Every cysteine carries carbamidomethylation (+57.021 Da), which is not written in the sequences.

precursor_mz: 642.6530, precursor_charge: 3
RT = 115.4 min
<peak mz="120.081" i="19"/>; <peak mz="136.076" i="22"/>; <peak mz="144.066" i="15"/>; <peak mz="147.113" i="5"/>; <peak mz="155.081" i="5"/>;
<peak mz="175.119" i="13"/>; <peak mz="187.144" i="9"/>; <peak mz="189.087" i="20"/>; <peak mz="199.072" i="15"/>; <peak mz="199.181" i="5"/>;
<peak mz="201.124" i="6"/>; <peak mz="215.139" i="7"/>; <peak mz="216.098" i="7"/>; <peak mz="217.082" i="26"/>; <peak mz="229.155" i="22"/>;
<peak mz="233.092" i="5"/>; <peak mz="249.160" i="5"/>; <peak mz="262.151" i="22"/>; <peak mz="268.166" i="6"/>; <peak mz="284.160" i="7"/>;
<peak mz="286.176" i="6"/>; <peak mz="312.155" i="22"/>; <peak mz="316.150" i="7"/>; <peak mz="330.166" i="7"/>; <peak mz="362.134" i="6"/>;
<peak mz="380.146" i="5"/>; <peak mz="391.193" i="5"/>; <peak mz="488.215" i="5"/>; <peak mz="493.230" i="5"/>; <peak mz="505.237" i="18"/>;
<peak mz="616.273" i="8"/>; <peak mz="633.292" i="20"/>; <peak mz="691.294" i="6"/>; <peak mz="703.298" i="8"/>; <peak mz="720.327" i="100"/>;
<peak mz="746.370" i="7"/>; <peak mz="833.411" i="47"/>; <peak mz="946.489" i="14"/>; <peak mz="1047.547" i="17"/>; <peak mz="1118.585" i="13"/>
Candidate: DTIYSEVATLISQNESR
Est. probability: 99%
Modified residues: none; Formula: C81H132N22O32; Error: -0.3 ppm; Matched intensity: 83%; Cleavages seen: 13 of 16; From protein: Pericentriolar material 1 protein (PCM1, Q15154); Position in protein: 1383-1399; Species: Homo sapiens; Observed mass: 1924.937 Da
Matched peaks:
136.08: Imm-Y
175.12: y1
187.14: int(TI-CO)
189.09: a2
199.07: b2-H2O
201.12: int(IS)
215.14: int(TI)
216.10: int(SQ)
217.08: b2
262.15: y2
268.17: int(ATL-H2O)
286.18: int(ATL)
312.16: b3-H2O
316.15: int(SEV)
330.17: b3
362.13: int(YSE-H2O)
380.15: int(YSE)
391.19: y3
488.22: y4-NH3
493.23: b4
505.24: y4
616.27: y5-NH3
633.29: y5
691.29: b6-H2O
703.30: y6-NH3
720.33: y6
833.41: y7
946.49: y8
1047.55: y9
1118.59: y10

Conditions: Sample: Homo sapiens. Experimental condition: material: purified centrosomes; extract: centrosome fraction; method: nanoLC-MS/MS, Q Exactive. Proteins were cut into peptides with trypsin. The peptide ions were fragmented by HCD.